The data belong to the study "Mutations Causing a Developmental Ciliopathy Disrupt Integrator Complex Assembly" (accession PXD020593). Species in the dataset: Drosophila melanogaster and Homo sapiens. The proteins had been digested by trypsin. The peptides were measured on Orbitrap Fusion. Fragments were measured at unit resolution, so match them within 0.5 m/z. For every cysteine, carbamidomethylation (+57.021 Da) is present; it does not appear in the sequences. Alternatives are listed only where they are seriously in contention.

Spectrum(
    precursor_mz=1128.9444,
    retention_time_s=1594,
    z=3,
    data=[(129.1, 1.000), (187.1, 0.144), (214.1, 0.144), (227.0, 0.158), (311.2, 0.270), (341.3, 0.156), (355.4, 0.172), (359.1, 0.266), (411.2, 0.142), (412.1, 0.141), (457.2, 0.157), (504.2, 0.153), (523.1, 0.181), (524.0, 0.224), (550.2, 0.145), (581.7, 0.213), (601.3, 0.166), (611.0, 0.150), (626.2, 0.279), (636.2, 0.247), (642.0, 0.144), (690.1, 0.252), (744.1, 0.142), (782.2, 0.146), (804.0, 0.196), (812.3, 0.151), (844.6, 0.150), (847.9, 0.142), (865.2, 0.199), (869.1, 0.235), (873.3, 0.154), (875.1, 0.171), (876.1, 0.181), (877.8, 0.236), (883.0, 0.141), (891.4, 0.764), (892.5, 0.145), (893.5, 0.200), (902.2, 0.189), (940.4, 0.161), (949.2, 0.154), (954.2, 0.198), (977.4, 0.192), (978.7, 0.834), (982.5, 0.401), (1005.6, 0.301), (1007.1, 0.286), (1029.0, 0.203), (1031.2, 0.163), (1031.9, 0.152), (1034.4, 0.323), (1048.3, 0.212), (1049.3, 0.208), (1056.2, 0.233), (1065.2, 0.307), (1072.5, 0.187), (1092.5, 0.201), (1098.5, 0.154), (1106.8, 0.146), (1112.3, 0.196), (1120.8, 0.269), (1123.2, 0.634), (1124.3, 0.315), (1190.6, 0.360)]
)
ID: ELKPNVLVIPEAYTKPHPSAPNLFIEQPDK
Confidence: tentative, 45%
Observed mass: 3383.811 Da
Ions assigned: y1-18 129.1, a9 978.7, precursor-18^3 1123.2, y3 359.1, b8 893.5, b6^2 or y3-18 341.3